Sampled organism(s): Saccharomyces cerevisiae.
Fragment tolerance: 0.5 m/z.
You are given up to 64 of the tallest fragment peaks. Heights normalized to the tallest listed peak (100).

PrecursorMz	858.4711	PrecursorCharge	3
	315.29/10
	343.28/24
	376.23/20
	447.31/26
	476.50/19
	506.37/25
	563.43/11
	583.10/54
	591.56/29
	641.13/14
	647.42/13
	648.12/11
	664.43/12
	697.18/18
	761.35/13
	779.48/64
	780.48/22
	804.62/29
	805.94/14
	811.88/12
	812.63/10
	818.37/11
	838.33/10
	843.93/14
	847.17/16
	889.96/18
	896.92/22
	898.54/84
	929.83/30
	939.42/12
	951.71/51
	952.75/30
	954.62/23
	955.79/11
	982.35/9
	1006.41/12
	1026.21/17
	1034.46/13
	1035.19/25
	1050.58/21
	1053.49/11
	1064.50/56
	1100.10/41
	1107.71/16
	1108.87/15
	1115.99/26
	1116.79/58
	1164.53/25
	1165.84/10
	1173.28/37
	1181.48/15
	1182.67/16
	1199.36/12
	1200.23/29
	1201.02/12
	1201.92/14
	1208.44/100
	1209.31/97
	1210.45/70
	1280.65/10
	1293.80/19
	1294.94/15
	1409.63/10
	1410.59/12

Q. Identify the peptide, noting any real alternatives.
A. (+229.16)-LYGTDC(+57.02)NQVENVFK(+229.16)AK(+229.16)
Probability correct: 99%
Other contenders: nothing close

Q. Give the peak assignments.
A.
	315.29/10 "a1+"
	343.28/24 "b1+"
	376.23/20 "y1+"
	447.31/26 "y2+"
	476.50/19 "y4++"
	506.37/25 "b2+"
	563.43/11 "b3+"
	583.10/54 "y6++"
	591.56/29 "b8++"
	641.13/14 "b9++"
	647.42/13 "y7++ or b4-NH3+"
	648.12/11 "none"
	664.43/12 "b4+"
	697.18/18 "y8++"
	761.35/13 "y9++ or b5-H2O+"
	779.48/64 "b5+"
	780.48/22 "b5+ 13C"
	804.62/29 "y3+"
	805.94/14 "none"
	811.88/12 "b12++"
	812.63/10 "none"
	818.37/11 "y10++"
	838.33/10 "none"
	843.93/14 "none"
	847.17/16 "none"
	889.96/18 "none"
	896.92/22 "none"
	898.54/84 "none"
	929.83/30 "none"
	939.42/12 "b6+"
	951.71/51 "y4+"
	952.75/30 "y4+ 13C"
	954.62/23 "none"
	955.79/11 "none"
	982.35/9 "none"
	1006.41/12 "y13++"
	1026.21/17 "none"
	1034.46/13 "y14++"
	1035.19/25 "none"
	1050.58/21 "none"
	1053.49/11 "b7+"
	1064.50/56 "b14++"
	1100.10/41 "none"
	1107.71/16 "none"
	1108.87/15 "none"
	1115.99/26 "y15++"
	1116.79/58 "none"
	1164.53/25 "none"
	1165.84/10 "none"
	1173.28/37 "none"
	1181.48/15 "b8+"
	1182.67/16 "none"
	1199.36/12 "none"
	1200.23/29 "none"
	1201.02/12 "none"
	1201.92/14 "none"
	1208.44/100 "none"
	1209.31/97 "none"
	1210.45/70 "none"
	1280.65/10 "b9+"
	1293.80/19 "y7+"
	1294.94/15 "y7+ 13C"
	1409.63/10 "b10+"
	1410.59/12 "none"